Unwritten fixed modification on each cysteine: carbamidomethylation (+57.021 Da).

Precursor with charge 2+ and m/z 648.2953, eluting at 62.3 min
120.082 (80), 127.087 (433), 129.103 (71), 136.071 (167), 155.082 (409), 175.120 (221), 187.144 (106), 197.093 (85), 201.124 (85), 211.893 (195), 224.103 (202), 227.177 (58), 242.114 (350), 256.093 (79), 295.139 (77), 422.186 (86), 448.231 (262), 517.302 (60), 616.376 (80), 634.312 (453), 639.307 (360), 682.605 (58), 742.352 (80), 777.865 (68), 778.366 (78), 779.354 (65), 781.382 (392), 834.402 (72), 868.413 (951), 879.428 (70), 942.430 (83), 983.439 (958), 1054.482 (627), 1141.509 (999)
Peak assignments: {"immonium F": 120.082, "a_2": 127.087, "b_2": 155.082, "y_1": 175.120, "b_3-H2O": 224.103, "b_3": 242.114, "b_4-H2O": 295.139, "y_3": 448.231, "y_4": 634.312, "y_5": 781.382, "y_6": 868.413, "y_7": 983.439, "y_8": 1054.482, "y_9": 1141.509}
Assignment: GPSADSFWSWR, probability 0.99
Elemental formula: C60H78N16O17
Calculated mass: 1294.5731 Da
Mass error: +2.3 ppm
Share of listed intensity explained: 76%
Cleavages seen: 8 of 10
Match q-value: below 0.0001
Species: Brucella abortus
Neutral mass: 1294.576 Da
Residues whose order the peaks leave open: G1-P2, S9-W10

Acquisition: Biological source: Brucella abortus. The sample: strain: 104-M; material: cells. Peptides were generated by digestion with trypsin. Spectrometer: Q Exactive.